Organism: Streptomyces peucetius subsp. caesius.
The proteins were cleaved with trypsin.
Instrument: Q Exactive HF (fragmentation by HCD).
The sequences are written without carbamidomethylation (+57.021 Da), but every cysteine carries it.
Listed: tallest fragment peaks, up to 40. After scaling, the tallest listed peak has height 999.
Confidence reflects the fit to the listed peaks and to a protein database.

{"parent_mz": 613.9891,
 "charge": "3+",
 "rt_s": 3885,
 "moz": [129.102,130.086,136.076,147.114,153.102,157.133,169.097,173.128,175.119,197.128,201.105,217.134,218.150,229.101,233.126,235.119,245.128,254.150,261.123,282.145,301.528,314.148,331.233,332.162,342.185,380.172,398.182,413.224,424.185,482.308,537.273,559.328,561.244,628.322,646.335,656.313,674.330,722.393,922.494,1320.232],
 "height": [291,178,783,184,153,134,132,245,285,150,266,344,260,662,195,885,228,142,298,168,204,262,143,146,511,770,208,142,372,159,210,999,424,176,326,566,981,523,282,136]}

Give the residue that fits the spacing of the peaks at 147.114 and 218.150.
The difference is 71.036, which corresponds to alanine (A), residue mass 71.037.

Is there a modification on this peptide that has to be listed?
The answer is no.

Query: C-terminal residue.
Residue: lysine (K).

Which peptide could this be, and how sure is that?
1. HPYYIPFSLYPMIAK, 99%

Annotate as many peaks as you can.
129.102 = y1-H2O | 130.086 = y1-NH3 | 136.076 = imm. Y | 147.114 = y1 | 201.105 = internal PM-CO | 217.134 = internal PF-CO | 218.150 = y2 | 229.101 = internal PM | 233.126 = internal PY-CO | 235.119 = b2 | 245.128 = internal PF | 261.123 = internal PY | 314.148 = internal PFS-H2O | 331.233 = y3 | 332.162 = internal PFS | 342.185 = internal PMI | 380.172 = b3-H2O | 398.182 = b3 | 413.224 = internal PMIA | 424.185 = internal PYY | 537.273 = internal PYYI | 559.328 = y5 | 561.244 = b4 | 646.335 = a5 | 656.313 = b5-H2O | 674.330 = b5 | 722.393 = y6 | 922.494 = y8

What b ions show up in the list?
b2, b3, b4 and b5.

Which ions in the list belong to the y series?
y1, y2, y3, y5, y6 and y8.

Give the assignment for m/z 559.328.
The signal at m/z 559.328 corresponds to y5, namely the last 5 residues (PMIAK), charge 1+.